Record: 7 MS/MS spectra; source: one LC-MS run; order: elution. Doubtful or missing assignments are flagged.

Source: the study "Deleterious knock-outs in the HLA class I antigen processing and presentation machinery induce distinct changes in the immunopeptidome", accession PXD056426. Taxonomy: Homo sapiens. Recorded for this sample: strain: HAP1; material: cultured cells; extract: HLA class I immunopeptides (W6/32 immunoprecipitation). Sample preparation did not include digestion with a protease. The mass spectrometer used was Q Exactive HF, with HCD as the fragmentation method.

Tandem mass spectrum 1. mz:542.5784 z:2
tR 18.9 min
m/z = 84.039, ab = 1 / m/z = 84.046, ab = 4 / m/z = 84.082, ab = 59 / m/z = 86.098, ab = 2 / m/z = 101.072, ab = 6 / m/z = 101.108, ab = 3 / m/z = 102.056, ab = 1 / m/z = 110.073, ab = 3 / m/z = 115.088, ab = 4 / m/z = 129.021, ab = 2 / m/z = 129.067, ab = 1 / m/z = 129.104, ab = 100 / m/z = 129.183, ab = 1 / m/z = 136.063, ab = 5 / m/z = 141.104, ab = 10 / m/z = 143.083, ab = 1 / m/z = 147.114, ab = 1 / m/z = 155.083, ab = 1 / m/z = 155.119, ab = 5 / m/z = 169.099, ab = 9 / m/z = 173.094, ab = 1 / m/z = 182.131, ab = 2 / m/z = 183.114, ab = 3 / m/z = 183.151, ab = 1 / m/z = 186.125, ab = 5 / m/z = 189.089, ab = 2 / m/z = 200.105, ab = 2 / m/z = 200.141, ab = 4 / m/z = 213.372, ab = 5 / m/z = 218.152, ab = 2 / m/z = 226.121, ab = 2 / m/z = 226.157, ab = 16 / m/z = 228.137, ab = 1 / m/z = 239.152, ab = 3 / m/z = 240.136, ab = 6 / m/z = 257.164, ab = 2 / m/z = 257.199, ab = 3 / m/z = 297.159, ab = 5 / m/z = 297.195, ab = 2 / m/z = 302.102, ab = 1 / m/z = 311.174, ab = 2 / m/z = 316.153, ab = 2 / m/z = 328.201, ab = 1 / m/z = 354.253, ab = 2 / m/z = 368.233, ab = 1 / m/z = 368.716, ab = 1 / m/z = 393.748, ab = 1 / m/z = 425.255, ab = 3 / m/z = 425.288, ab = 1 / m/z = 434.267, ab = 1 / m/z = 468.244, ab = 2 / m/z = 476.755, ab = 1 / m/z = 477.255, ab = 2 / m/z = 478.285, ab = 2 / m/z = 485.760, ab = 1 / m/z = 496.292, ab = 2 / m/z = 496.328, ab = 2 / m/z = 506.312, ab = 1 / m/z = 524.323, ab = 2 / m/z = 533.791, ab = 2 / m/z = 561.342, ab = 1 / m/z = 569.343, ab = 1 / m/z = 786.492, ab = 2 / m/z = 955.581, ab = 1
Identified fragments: none
Interpretation: no peptide assigned
Precursor neutral mass: 1083.142 Da

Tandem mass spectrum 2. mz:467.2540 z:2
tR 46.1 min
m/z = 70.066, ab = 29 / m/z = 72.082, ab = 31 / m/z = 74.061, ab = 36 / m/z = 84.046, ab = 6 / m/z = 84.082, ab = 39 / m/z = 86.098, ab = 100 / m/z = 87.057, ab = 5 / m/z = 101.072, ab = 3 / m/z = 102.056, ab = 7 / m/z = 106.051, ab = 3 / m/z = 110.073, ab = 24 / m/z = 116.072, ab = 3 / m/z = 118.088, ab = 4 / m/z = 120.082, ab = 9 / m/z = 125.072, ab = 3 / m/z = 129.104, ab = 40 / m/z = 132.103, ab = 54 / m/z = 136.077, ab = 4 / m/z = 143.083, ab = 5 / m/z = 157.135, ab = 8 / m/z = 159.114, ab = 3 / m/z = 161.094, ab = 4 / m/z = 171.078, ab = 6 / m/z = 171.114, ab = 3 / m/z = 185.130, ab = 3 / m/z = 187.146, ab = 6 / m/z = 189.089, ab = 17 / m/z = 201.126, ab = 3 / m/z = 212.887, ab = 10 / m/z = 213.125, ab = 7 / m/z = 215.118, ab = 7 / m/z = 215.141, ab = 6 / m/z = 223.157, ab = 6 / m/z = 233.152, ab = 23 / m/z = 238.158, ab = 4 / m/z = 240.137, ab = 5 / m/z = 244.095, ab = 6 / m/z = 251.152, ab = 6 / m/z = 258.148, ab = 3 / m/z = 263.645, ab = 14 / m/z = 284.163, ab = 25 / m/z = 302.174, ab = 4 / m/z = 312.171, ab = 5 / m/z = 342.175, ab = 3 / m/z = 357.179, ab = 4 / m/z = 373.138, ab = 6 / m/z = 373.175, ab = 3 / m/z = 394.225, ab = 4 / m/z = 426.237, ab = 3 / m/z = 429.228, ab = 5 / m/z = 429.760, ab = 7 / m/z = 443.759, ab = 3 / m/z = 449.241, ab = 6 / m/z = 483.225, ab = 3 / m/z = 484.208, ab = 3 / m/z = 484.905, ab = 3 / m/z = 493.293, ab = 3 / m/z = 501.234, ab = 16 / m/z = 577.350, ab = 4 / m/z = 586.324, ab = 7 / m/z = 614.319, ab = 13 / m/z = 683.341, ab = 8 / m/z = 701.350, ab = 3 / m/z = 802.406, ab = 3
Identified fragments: 132.103 -> y1 +I, 233.152 -> y2 +T, 258.148 -> b2 +KE, 373.175 -> b3 +D, 501.234 -> b5 +GA, 614.319 -> b6 +I, 701.350 -> b7 +S, 802.406 -> b8 +T, 215.141 -> y2-H2O, 302.174 -> y3-H2O, 240.137 -> b2-H2O, 483.225 -> b5-H2O, 484.208 -> b5-NH3, 683.341 -> b7-H2O, 342.175 -> b7-H2O 2+, 586.324 -> a6, 244.095 -> internal DGA, 357.179 -> internal DGAI, 373.138 -> internal EDGA, 74.061 -> Imm-T, 84.046 -> Imm-E-H2O, 84.082 -> Imm-K-NH3, 86.098 -> Imm-L/I, 102.056 -> Imm-E
Interpretation: KEDGAISTI
Conf.: 95%
PTMs: none
Precursor mass error: +12.8 ppm
Precursor neutral mass: 932.493 Da
Residues whose order the peaks leave open: K1-E2, G4-A5

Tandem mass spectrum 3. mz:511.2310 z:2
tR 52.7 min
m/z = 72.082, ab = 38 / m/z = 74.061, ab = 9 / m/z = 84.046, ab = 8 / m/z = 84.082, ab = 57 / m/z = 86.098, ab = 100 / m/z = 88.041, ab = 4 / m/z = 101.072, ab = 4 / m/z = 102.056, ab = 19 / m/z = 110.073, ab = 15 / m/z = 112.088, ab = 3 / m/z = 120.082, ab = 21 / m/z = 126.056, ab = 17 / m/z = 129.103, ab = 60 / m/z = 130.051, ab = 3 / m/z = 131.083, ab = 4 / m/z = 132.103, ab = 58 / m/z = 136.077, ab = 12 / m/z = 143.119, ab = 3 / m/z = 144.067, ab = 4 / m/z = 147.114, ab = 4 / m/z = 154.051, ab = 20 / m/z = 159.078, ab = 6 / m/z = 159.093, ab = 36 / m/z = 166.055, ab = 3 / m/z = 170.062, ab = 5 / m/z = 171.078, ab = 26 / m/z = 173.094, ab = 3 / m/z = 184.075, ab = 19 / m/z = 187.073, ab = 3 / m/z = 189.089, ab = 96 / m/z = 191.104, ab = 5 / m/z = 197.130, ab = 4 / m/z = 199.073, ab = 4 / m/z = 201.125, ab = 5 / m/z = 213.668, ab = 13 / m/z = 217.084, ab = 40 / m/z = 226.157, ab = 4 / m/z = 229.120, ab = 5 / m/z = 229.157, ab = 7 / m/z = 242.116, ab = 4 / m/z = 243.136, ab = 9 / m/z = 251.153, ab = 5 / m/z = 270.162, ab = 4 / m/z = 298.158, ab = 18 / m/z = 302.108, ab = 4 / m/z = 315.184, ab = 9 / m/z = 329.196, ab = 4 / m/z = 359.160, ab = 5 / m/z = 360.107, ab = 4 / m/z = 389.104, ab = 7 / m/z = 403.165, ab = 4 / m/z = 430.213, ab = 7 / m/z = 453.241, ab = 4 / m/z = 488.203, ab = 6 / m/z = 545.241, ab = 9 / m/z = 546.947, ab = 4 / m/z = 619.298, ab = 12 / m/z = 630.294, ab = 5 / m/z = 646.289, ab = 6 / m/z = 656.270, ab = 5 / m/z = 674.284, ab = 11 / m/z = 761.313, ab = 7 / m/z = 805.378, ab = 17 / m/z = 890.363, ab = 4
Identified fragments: 132.103 -> y1 +L, 619.298 -> y5, 805.378 -> y6 +W, 217.084 -> b2 +SE, 403.165 -> b3 +W, 646.289 -> b5 +KD, 761.313 -> b6 +D, 890.363 -> b7 +E, 243.136 -> y2-H2O, 199.073 -> b2-H2O, 189.089 -> a2, 315.184 -> internal WK, 359.160 -> internal KDD, 360.107 -> internal DDE, 430.213 -> internal WKD, 488.203 -> internal KDDE, 545.241 -> internal WKDD, 84.046 -> Imm-E-H2O, 84.082 -> Imm-K-NH3, 86.098 -> Imm-L/I, 88.041 -> Imm-D, 102.056 -> Imm-E, 159.093 -> Imm-W
Interpretation: SEWKDDEL
Conf.: 85%
PTMs: none
Precursor mass error: +7.3 ppm
Precursor neutral mass: 1020.447 Da
Residues whose order the peaks leave open: S1-E2, K4-D5

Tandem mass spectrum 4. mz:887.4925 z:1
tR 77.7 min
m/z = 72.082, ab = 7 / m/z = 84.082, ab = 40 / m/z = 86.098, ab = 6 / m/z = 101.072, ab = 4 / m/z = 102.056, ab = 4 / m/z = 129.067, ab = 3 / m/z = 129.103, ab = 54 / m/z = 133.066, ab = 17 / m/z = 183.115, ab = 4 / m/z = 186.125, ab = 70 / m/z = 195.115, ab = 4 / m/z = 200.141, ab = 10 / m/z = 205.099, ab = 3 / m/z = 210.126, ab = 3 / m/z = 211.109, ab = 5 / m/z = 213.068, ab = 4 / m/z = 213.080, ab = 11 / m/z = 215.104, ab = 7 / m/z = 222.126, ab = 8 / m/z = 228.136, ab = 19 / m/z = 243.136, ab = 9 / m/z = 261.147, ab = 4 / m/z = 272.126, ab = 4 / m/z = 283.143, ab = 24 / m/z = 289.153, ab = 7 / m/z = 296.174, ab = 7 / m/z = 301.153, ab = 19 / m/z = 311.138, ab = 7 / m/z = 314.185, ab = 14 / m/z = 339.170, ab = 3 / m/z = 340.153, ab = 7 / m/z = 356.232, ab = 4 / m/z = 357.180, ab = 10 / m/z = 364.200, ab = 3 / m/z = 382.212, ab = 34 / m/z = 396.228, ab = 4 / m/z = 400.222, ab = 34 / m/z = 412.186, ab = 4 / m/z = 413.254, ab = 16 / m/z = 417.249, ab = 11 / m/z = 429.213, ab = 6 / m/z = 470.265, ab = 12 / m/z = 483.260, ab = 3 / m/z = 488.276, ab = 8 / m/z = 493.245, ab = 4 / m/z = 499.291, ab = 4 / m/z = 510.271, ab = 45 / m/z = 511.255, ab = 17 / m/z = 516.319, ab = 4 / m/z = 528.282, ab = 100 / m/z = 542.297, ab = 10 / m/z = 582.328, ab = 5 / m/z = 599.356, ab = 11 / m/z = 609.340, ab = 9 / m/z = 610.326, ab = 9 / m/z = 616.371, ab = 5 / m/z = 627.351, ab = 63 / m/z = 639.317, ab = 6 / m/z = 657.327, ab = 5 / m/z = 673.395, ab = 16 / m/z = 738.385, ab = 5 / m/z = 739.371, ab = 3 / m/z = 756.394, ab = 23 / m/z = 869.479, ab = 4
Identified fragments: 261.147 -> y2 +EL, 488.276 -> y4 +QV, 616.371 -> y5 +K, 673.395 -> y6 +G, 215.104 -> b2 +VD, 272.126 -> b3 +G, 400.222 -> b4 +K, 528.282 -> b5 +Q, 627.351 -> b6 +V, 756.394 -> b7 +E, 243.136 -> y2-H2O, 470.265 -> y4-H2O, 382.212 -> b4-H2O, 510.271 -> b5-H2O, 511.255 -> b5-NH3, 609.340 -> b6-H2O, 610.326 -> b6-NH3, 738.385 -> b7-H2O, 739.371 -> b7-NH3, 599.356 -> a6, 869.479 -> parent-H2O, 186.125 -> internal GK, 200.141 -> internal QV-CO, 228.136 -> internal QV, 301.153 -> internal DGK, 314.185 -> internal GKQ, 339.170 -> internal QVE-H2O, 356.232 -> internal KQV, 357.180 -> internal QVE, 413.254 -> internal GKQV, 429.213 -> internal DGKQ, 72.082 -> Imm-V, 84.082 -> Imm-K-NH3, 86.098 -> Imm-L/I, 101.072 -> Imm-Q, 102.056 -> Imm-E
Interpretation: VDGKQVEL
Conf.: 98%
PTMs: none
Precursor mass error: +10.4 ppm
Precursor neutral mass: 886.485 Da
Residues whose order the peaks leave open: V1-D2

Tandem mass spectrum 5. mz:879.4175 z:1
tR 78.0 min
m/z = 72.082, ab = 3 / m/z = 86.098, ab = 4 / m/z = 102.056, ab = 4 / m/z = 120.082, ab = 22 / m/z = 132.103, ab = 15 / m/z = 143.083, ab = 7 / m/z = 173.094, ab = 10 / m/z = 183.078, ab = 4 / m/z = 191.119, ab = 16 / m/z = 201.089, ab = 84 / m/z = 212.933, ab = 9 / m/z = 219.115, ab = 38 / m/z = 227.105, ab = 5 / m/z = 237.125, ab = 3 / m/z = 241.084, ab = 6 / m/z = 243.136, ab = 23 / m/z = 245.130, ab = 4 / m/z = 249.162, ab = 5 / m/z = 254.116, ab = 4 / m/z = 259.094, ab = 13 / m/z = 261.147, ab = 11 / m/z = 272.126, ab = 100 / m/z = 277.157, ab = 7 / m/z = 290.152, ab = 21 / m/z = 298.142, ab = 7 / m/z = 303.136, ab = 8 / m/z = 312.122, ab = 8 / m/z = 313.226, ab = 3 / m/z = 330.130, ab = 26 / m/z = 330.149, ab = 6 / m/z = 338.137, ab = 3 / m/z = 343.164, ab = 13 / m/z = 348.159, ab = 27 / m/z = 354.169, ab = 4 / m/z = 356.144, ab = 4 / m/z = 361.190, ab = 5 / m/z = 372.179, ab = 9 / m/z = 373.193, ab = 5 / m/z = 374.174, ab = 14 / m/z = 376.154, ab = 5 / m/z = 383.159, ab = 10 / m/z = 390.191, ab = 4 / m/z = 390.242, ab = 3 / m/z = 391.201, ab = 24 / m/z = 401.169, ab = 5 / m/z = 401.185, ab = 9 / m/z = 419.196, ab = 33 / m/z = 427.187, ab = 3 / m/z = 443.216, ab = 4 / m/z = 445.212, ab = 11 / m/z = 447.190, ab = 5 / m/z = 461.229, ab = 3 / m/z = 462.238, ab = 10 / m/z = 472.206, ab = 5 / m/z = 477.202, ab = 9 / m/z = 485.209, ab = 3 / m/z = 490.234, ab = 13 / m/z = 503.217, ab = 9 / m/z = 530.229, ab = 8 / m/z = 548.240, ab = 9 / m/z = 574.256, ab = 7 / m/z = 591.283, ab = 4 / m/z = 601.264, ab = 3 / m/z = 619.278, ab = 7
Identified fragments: 132.103 -> y1 +L, 261.147 -> y2 +E, 390.191 -> y3 +E, 461.229 -> y4 +A, 201.089 -> b2 +AE, 272.126 -> b3 +A, 419.196 -> b4 +F, 490.234 -> b5 +A, 619.278 -> b6 +E, 243.136 -> y2-H2O, 372.179 -> y3-H2O, 443.216 -> y4-H2O, 401.185 -> b4-H2O, 601.264 -> b6-H2O, 173.094 -> a2, 391.201 -> a4, 462.238 -> a5, 591.283 -> a6, 191.119 -> internal AF-CO, 219.115 -> internal AF, 241.084 -> internal EE-H2O, 259.094 -> internal EE, 290.152 -> internal AFA, 312.122 -> internal AEE-H2O, 330.130 -> internal AEE, 330.149 -> internal EAF-H2O, 348.159 -> internal EAF, 477.202 -> internal FAEE, 86.098 -> Imm-L/I, 102.056 -> Imm-E, 120.082 -> Imm-F
Interpretation: AEAFAEEL
Conf.: 98%
PTMs: none
Precursor mass error: +9.2 ppm
Precursor neutral mass: 878.410 Da
Residues whose order the peaks leave open: A1-E2

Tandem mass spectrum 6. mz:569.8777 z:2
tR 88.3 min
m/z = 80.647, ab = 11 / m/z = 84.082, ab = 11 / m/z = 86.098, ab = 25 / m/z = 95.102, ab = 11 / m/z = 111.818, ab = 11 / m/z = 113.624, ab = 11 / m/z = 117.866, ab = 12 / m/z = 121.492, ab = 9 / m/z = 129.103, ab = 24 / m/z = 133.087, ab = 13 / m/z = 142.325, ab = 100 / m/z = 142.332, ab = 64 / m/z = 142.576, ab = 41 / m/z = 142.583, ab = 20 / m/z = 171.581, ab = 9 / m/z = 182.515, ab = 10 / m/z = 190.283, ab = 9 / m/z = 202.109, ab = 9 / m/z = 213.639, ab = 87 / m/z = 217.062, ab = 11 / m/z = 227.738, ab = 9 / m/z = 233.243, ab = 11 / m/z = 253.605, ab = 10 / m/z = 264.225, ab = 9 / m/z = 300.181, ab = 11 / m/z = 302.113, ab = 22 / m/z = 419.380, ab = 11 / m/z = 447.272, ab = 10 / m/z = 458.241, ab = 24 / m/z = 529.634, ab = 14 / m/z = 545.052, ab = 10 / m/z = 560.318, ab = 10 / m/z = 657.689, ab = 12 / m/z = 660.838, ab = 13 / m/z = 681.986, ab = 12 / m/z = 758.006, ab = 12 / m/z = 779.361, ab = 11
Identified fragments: none
Interpretation: no confident match
Precursor neutral mass: 1137.741 Da

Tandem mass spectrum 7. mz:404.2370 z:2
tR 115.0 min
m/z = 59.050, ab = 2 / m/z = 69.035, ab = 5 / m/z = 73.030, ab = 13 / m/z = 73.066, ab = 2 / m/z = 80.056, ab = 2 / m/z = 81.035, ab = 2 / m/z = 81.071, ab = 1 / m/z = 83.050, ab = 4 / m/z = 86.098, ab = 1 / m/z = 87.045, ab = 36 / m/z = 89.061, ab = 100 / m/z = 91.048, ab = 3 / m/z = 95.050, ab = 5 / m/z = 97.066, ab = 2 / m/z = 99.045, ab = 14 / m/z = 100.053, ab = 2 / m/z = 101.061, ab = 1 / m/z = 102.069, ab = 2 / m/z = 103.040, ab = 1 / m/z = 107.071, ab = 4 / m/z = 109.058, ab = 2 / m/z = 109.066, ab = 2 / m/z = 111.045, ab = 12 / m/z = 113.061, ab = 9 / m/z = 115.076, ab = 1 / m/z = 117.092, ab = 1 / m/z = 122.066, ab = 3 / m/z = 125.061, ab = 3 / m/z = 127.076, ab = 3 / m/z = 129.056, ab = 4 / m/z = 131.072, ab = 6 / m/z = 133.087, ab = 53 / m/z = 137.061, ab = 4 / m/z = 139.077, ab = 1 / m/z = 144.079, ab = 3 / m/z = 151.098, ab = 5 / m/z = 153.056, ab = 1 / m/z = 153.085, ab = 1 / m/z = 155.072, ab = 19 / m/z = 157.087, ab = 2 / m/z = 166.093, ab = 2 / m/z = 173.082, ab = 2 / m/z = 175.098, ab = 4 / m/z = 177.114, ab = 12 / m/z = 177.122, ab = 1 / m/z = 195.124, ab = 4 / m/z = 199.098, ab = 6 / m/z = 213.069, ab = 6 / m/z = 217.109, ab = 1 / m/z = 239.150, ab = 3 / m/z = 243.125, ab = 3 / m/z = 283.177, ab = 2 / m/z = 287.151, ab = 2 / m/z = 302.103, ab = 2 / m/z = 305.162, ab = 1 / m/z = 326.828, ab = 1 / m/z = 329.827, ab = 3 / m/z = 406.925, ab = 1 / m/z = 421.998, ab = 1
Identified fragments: none
Interpretation: unidentified
Precursor neutral mass: 806.459 Da